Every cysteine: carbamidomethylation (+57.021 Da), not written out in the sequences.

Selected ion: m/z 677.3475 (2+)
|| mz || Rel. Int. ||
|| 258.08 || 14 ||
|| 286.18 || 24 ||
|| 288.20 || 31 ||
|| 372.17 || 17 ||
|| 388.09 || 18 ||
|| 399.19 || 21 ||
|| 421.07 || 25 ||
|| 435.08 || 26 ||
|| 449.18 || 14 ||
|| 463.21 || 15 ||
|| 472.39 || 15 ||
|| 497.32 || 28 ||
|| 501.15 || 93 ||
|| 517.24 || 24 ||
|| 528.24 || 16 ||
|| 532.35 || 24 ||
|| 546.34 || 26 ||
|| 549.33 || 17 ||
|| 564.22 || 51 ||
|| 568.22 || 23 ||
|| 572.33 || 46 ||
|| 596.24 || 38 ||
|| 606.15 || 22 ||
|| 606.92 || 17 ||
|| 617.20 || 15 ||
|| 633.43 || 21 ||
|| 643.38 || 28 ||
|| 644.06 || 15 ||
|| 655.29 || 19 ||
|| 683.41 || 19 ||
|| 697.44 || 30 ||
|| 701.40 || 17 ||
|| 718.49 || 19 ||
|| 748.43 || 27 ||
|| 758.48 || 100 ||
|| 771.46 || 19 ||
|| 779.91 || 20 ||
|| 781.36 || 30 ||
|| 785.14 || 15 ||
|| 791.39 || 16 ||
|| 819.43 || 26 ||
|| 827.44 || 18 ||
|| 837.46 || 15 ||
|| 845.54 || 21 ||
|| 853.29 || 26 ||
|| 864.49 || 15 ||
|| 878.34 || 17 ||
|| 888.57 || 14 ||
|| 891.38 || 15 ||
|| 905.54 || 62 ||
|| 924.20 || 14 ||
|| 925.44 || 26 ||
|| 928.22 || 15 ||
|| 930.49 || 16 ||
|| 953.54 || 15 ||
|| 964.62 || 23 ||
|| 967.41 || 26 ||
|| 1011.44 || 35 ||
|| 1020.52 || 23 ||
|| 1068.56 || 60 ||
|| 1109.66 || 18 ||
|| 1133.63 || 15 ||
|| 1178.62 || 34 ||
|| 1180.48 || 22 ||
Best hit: ADVYFDAANVLR
Estimated confidence: 99%
PTMs: none | Elemental formula: C61H92N16O19 | Monoisotopic mass: 1352.6725 Da | Mass error: +5.9 ppm | Bonds covered: 8 of 11 | Neutral mass: 1352.680 Da
Labelled peaks: 258.08 [a3], 286.18 [b3], 288.20 [y2], 449.18 [b4], 501.15 [y4], 568.22 [a5], 572.33 [y5], 596.24 [b5], 643.38 [y6], 758.48 [y7], 853.29 [b8], 905.54 [y8], 967.41 [b9], 1068.56 [y9]

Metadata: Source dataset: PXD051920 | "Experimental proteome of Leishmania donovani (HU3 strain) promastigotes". Organism of origin: Leishmania donovani. Sample details: strain: HU3; material: promastigote cells; time: mid-logarithmic growth phase; medium: RPMI with 10% fetal bovine serum and hemin. The protein sample was treated with trypsin for digestion. Instrument used: LTQ Orbitrap Velos. Expect fragment mass errors of up to 0.5 m/z.